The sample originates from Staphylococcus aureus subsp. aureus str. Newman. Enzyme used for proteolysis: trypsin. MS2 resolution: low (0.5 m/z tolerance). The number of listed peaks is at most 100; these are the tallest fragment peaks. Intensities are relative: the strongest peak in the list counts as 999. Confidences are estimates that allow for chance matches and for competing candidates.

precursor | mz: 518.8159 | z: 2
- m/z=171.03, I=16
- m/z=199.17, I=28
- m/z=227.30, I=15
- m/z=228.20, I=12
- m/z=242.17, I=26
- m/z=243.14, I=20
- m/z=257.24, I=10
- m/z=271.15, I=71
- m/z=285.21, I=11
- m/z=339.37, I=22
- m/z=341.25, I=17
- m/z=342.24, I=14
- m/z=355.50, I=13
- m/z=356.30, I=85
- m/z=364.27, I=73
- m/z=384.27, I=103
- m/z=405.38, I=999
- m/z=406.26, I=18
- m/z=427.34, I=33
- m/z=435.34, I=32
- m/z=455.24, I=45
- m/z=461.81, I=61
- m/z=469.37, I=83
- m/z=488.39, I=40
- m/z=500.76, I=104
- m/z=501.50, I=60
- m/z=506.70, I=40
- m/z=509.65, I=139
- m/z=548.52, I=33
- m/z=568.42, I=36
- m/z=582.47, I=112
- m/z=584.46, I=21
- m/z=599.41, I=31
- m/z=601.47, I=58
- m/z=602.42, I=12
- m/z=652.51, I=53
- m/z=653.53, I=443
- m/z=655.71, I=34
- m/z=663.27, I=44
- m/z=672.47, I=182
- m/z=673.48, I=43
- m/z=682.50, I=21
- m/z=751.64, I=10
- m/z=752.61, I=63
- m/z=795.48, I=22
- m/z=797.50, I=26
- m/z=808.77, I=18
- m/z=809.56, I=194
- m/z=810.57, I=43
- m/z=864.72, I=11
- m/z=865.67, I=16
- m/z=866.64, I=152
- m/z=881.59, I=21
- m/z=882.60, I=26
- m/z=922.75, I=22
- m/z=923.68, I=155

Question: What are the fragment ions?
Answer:
y2+ 242.17
b4+ 285.21
a5+ 356.30
b5+ 384.27
y8++ 405.38
a6+ 427.34
b6+ 455.24
y4+ 469.37
prec-H2O++ 509.65
b7+ 568.42
y5+ 582.47
y6+ 653.53
b8+ 682.50
y7+ 752.61
b9+ 795.48
y8+ 809.56
y8+ iso1 810.57
y9+ 866.64
b10+ 882.60
y10+ 923.68

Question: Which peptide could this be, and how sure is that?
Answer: IGGGVAINLSK[+8.0142]
Confidence: firm, 99%

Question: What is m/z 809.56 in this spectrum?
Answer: The identity of the m/z 809.56 peak is y8+: the last 8 residues (GVAINLSK), charge 1+.

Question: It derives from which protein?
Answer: Ribonucleoside-diphosphate reductase (nrdE, A0A0H3KF30), residues 213 to 223.

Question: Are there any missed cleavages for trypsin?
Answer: None present.

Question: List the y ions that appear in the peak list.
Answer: y2, y4, y5, y6, y7, y8, y9 and y10.